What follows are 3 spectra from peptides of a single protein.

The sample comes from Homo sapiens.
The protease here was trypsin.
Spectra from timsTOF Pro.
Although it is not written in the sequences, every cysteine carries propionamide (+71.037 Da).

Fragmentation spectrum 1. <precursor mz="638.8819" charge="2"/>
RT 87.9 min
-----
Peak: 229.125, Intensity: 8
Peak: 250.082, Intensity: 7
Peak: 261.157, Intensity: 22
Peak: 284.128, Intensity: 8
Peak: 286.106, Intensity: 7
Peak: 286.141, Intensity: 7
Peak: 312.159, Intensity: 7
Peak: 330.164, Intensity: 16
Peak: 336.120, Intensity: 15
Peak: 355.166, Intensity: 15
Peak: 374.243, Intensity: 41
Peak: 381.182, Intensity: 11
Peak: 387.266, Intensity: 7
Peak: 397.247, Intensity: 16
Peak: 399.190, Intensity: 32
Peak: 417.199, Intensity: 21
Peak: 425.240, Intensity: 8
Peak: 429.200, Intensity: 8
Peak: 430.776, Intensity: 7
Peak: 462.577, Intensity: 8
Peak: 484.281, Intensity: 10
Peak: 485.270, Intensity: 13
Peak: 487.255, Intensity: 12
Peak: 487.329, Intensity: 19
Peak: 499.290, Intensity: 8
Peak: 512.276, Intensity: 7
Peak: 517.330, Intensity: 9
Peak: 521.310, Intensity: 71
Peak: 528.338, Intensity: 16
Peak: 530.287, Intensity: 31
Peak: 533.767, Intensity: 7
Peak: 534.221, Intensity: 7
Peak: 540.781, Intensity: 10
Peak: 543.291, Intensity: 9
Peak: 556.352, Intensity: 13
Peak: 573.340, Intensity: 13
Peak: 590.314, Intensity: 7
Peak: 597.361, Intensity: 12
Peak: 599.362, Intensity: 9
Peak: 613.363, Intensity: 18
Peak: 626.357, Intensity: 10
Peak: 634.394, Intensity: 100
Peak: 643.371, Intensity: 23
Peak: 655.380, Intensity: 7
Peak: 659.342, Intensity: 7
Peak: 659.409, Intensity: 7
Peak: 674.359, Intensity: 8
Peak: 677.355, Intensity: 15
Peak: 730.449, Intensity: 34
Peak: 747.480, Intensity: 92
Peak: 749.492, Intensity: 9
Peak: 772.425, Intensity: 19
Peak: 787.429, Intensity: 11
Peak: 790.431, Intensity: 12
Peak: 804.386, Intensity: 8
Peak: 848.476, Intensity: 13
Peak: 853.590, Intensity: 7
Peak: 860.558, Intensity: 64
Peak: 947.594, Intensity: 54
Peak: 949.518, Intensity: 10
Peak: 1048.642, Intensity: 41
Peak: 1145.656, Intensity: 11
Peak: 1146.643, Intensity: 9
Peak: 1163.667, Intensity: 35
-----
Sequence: IDTSIILFLNK
Chance of being right: 99%
Matched peaks: 261.157 (y2), 374.243 (y3), 521.310 (y4), 634.394 (y5), 747.480 (y6), 860.558 (y7), 430.776 (y7²⁺), 947.594 (y8), 1048.642 (y9), 1163.667 (y10), 330.164 (b3), 417.199 (b4), 530.287 (b5), 643.371 (b6), 730.449 (y6-NH3), 1145.656 (y10-H2O), 1146.643 (y10-NH3), 573.340 (y10-H2O²⁺), 312.159 (b3-H2O), 399.190 (b4-H2O), 512.276 (b5-H2O), 487.329 (internal IILF)

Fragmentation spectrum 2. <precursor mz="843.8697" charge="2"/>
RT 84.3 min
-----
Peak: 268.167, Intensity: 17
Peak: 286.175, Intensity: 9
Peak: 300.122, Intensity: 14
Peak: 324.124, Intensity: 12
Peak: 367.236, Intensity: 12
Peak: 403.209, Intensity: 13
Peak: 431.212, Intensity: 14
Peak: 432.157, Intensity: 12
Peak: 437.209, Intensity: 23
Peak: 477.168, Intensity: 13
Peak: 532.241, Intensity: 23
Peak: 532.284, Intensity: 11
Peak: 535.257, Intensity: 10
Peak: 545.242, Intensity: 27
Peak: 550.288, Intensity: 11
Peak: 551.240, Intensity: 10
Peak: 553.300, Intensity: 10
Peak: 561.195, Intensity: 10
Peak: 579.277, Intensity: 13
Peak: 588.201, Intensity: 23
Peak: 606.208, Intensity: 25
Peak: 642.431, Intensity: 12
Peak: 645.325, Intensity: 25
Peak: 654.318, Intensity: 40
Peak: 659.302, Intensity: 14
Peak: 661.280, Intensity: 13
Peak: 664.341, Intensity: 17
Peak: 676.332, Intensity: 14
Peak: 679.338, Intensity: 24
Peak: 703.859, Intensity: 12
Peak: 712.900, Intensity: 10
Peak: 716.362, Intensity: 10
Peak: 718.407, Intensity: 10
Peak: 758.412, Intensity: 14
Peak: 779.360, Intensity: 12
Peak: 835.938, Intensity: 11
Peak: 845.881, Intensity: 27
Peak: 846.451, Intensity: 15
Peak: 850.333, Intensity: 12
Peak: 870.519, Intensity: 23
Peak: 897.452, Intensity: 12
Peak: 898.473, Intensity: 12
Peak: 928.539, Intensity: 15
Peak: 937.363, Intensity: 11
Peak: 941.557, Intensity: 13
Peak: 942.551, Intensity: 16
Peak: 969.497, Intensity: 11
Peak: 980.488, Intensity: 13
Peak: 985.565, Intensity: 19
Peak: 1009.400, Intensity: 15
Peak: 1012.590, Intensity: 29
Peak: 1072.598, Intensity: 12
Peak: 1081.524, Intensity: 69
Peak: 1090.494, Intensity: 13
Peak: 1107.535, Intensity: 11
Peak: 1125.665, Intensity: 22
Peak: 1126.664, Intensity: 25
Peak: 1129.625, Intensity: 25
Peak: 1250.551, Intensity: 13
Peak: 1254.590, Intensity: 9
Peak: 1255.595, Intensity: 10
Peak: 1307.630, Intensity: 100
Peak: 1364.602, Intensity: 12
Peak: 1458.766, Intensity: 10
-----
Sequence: MEDTEPFSAELLSAM(+15.99)
Chance of being right: 99%
Matched peaks: 324.124 (y3), 437.209 (y4), 550.288 (y5), 679.338 (y6), 1081.524 (y10), 477.168 (b4), 606.208 (b5), 850.333 (b7), 937.363 (b8), 532.284 (y5-H2O), 588.201 (b5-H2O), 532.241 (internal PFSAE), 645.325 (internal PFSAEL)

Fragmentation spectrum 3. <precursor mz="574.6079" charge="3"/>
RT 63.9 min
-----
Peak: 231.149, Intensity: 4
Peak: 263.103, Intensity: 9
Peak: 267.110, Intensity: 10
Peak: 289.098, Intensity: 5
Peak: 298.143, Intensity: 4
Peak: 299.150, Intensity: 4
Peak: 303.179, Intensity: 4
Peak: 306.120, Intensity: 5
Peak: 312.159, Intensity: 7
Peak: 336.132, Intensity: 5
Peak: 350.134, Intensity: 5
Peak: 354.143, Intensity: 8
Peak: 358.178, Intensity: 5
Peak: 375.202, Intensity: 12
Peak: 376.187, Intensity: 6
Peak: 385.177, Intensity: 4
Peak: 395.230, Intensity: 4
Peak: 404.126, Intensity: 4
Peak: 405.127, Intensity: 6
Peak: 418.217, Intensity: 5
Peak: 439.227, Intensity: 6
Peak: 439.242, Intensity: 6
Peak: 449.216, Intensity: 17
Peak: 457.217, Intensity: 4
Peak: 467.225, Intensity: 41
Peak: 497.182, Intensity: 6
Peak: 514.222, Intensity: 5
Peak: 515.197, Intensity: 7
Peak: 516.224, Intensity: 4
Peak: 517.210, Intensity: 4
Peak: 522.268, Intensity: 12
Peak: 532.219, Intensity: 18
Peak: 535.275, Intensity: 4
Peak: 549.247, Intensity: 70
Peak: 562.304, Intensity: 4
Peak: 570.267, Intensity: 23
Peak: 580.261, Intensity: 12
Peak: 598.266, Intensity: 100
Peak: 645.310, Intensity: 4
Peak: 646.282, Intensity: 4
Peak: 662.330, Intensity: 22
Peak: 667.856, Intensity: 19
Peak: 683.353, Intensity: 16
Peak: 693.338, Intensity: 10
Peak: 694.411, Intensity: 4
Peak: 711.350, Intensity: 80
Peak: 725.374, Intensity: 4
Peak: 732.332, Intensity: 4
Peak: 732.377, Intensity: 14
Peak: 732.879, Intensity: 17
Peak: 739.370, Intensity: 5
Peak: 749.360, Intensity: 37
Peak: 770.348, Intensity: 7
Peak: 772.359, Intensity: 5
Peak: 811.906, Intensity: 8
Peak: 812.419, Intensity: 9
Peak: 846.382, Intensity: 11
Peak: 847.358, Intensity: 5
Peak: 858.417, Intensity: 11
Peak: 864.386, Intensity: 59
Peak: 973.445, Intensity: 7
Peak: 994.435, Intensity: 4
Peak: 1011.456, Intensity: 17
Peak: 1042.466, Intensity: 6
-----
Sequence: HESLMLFDSICNNK
Chance of being right: 99%
Matched peaks: 375.202 (y3), 549.247 (y4), 662.330 (y5), 749.360 (y6), 864.386 (y7), 1011.456 (y8), 267.110 (b2), 354.143 (b3), 467.225 (b4), 598.266 (b5), 711.350 (b6), 858.417 (b7), 973.445 (b8), 358.178 (y3-NH3), 532.219 (y4-NH3), 645.310 (y5-NH3), 732.332 (y6-NH3), 846.382 (y7-H2O), 847.358 (y7-NH3), 994.435 (y8-NH3), 336.132 (b3-H2O), 449.216 (b4-H2O), 580.261 (b5-H2O), 693.338 (b6-H2O), 1042.466 (b9-H2O), 439.227 (a4), 570.267 (a5), 683.353 (a6), 263.103 (internal FD), 289.098 (internal CN), 350.134 (internal FDS), 376.187 (internal LFD), 516.224 (internal ICNN)

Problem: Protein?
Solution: Guanine nucleotide-binding protein G(o) subunit alpha (GNAO1, P09471).

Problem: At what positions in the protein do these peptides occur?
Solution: MEDTEPFSAELLSAM (114-128), HESLMLFDSICNNK (245-258), IDTSIILFLNK (261-271).

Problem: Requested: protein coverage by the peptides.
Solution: 40 of 354 residues covered (11%).